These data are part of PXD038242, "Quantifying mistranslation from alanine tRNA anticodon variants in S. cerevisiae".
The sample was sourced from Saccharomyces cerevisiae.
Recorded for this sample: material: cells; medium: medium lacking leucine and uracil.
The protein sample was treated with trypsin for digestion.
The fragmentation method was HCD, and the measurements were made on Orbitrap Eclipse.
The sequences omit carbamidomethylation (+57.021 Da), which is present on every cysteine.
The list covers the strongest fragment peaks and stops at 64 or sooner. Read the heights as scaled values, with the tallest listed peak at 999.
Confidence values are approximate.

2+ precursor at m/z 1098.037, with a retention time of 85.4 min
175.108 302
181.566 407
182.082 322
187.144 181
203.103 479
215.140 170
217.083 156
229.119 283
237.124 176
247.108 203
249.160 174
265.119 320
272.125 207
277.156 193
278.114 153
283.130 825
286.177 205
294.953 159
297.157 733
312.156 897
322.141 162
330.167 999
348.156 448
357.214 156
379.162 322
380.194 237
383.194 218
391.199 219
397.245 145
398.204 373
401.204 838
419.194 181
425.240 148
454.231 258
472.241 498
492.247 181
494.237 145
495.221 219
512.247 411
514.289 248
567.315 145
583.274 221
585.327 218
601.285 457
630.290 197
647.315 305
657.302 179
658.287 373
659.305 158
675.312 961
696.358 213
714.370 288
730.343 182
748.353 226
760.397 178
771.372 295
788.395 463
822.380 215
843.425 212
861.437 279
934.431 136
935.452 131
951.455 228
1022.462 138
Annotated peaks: 182.082 y_1; 229.119 b_2; 265.119 y_2-H2O; 272.125 internal AAE; 283.130 y_2; 286.177 internal TLA; 297.157 internal PAQ; 312.156 b_3-H2O; 330.167 b_3; 348.156 internal AEF; 357.214 internal TLAA; 379.162 internal TNY; 391.199 internal NYL; 398.204 internal PAQT; 401.204 internal DTLA; 419.194 internal AAEF; 425.240 b_4-H2O; 492.247 internal TNYL; 512.247 internal PAQTN; 514.289 b_5; 567.315 b_6-H2O; 585.327 b_6; 675.312 internal PAQTNY; 696.358 b_7-H2O; 714.370 b_7; 843.425 b_8-H2O; 861.437 b_8
Best hit: IDTLAAEFPAQTNYLYTTY
Match probability: 90%
Other contenders: -
Formula: C102H147N21O33 | Calculated monoisotopic mass: 2194.0470 Da | Backbone bonds with an ion: 8 of 18 | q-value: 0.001 | Source protein: Carbamoyl phosphate synthase arginine-specific large chain (CPA2, P03965) | Position in protein: 549-567 | Protein's organism: Saccharomyces cerevisiae | Measured neutral mass: 2194.059 Da | Termini: one end was not made by the enzyme